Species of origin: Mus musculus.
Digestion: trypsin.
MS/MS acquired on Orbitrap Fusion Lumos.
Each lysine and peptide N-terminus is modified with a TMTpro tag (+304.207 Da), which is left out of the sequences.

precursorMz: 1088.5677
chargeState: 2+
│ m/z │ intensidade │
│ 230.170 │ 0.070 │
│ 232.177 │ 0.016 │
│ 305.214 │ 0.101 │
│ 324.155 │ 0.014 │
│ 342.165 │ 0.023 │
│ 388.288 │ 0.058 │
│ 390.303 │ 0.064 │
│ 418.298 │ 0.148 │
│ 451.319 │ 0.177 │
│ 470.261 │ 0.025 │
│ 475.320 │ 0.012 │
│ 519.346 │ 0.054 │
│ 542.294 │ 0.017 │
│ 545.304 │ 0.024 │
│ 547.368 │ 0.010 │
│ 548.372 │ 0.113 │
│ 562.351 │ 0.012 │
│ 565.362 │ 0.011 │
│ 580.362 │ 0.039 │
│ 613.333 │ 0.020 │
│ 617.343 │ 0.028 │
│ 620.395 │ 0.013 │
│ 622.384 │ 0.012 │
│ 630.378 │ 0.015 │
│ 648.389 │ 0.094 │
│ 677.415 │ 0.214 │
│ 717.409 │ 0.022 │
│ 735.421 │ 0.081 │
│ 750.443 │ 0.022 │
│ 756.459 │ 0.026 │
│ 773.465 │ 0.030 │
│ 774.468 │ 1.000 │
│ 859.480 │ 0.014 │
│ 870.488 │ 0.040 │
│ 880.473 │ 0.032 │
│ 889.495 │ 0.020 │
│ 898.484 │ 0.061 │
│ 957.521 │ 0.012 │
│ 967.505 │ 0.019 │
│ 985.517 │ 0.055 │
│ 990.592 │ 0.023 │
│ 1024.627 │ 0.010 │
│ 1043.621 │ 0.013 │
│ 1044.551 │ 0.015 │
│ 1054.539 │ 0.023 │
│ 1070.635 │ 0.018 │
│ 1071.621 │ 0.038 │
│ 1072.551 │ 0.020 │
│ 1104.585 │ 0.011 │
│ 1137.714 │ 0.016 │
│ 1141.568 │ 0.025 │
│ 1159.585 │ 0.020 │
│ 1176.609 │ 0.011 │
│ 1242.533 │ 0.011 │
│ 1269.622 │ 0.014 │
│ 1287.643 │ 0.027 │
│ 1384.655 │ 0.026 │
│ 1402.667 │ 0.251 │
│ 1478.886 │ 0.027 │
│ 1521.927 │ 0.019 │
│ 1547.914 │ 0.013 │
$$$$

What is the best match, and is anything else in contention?
LTESYSSSQDPPEK (99%)

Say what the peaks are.
451.319: y1, 580.362: y2, 677.415: y3, 774.468: y4, 889.495: y5, 1104.585: y7, 418.298: b1, 519.346: b2, 648.389: b3, 735.421: b4, 898.484: b5, 985.517: b6, 1072.551: b7, 1159.585: b8, 1287.643: b9, 1402.667: b10, 562.351: y2-H2O, 756.459: y4-H2O, 630.378: b3-H2O, 717.409: b4-H2O, 880.473: b5-H2O, 967.505: b6-H2O, 1054.539: b7-H2O, 1141.568: b8-H2O, 1269.622: b9-H2O, 1384.655: b10-H2O, 390.303: a1, 620.395: a3, 870.488: a5, 957.521: a6, 1044.551: a7, 324.155: PPE internal, 305.214: intact tag

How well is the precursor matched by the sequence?
Referenced to the computed m/z of 1088.5669, the error is +0.7 ppm.

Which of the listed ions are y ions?
y1, y2, y3, y4, y5 and y7.

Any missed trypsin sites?
Missed cleavages: none.

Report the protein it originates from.
Ubiquitin-like modifier-activating enzyme 1 Y (Uba1y, P31254), residues 613 to 626; number of other genes with the same peptide: 1.